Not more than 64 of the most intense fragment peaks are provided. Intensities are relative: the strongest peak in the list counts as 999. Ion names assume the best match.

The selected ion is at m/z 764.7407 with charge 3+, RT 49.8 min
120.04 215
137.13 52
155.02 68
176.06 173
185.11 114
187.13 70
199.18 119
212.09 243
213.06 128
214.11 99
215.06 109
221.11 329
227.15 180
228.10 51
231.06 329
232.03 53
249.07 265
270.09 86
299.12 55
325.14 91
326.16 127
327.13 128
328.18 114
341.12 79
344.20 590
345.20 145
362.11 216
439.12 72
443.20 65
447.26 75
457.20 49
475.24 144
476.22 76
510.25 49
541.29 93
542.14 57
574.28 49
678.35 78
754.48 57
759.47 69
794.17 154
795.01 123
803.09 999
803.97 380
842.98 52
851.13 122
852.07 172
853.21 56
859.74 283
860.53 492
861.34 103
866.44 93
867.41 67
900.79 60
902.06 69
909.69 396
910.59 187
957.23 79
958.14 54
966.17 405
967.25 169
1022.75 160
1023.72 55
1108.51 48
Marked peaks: 155.02 = y(1), 270.09 = y(2), 341.12 = y(3), 541.29 = y(5), 678.35 = y(6), 866.44 = y(8), 1108.51 = y(10), 754.48 = y(14)++, 803.09 = y(15)++, 859.74 = y(16)++, 909.69 = y(17)++, 966.17 = y(18)++, 1022.75 = y(19)++, 249.07 = b(2), 362.11 = b(3), 475.24 = b(4), 574.28 = b(5), 137.13 = y(1)-H2O, 851.13 = y(16)-H2O++, 231.06 = b(2)-H2O, 344.20 = b(3)-H2O, 457.20 = b(4)-H2O, 221.11 = a(2), 447.26 = a(4), 120.04 = Imm-F
Peptide candidates: {"FTILVNPNIATNQTSHSLADK[+8.0142]": "99%"}
Modifications: a heavy SILAC label on K21
Molecular formula: C94[13C]6H162N26[15N]2O33
Calculated monoisotopic mass: 2291.2001 Da
Mass error: +0.1 ppm
Explained intensity: 53%
Bonds covered: 13 of 20
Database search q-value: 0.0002

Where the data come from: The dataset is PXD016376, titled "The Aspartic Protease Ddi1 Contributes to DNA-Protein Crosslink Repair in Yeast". Source organism: Saccharomyces cerevisiae. Experimental condition: material: chromatin fraction. The peptides come from proteins digested with trypsin. Acquisition details: instrument Orbitrap Fusion, fragmentation HCD. Fragments were measured at unit resolution, so match them within 0.5 m/z.